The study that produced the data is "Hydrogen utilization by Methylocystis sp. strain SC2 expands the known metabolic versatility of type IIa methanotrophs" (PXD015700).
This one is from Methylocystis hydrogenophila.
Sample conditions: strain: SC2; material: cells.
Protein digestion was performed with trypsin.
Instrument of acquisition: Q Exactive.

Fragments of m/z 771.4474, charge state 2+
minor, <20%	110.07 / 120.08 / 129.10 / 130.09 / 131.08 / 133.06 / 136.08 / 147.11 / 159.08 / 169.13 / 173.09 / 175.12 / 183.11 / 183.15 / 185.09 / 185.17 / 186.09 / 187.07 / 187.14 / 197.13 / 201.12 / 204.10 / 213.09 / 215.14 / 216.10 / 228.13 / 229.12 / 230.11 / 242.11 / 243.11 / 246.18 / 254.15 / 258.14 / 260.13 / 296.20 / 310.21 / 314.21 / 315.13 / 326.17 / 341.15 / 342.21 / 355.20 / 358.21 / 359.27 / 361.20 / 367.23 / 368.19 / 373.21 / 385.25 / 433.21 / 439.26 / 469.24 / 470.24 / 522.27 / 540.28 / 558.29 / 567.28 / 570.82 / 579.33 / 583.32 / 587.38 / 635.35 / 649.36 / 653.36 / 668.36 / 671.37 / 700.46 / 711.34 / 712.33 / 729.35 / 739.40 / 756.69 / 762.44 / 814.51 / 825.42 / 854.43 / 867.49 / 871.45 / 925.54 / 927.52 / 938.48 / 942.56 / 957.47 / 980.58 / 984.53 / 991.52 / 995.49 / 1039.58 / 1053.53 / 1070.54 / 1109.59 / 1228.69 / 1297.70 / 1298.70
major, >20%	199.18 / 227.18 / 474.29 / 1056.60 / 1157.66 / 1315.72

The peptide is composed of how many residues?
Number of residues: 14.

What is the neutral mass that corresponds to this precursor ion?
1540.880 Da; that is (m/z − 1.00728) times 2.

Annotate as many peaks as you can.
* 199.18 = a2
* 1315.72 = y12
* 227.18 = b2
* 1157.66 = y10
* 1056.60 = y9
* 474.29 = y4
* 814.51 = y7
* 147.11 = y1
* 1228.69 = y11
* 314.21 = b3
* 587.38 = y5
* 296.20 = b3-H2O
* 942.56 = y8
* 129.10 = y1-H2O
* 246.18 = y2
* 700.46 = y6
* 130.09 = y1-NH3
* 159.08 = int. SA
* 1298.70 = y12-NH3
* 359.27 = y3
* 367.23 = b4-H2O
* 201.12 = int. IS
* 649.36 = y12-H2O^2
* 570.82 = y10-NH3^2
* 131.08 = int. SA-CO
* 229.12 = int. ID
* 925.54 = y8-NH3
* 216.10 = int. TN
* 260.13 = int. SAT
* 579.33 = y10^2
* 1297.70 = y12-H2O
* 243.11 = int. NQ
* 825.42 = b8-NH3
* 373.21 = int. ISAT
* 242.11 = int. SAT-H2O
* 173.09 = int. AT
* 342.21 = int. LID
* 470.24 = int. NQNL
* 183.11 = int. IS-H2O
* 228.13 = int. NL
* 385.25 = b4
* 1039.58 = y9-NH3

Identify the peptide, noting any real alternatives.
1) LISATNQNLIDLVK [near certain, 99%]

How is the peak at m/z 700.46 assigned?
m/z 700.46 is identified as y6, representing the last 6 residues (LIDLVK), charge 1+.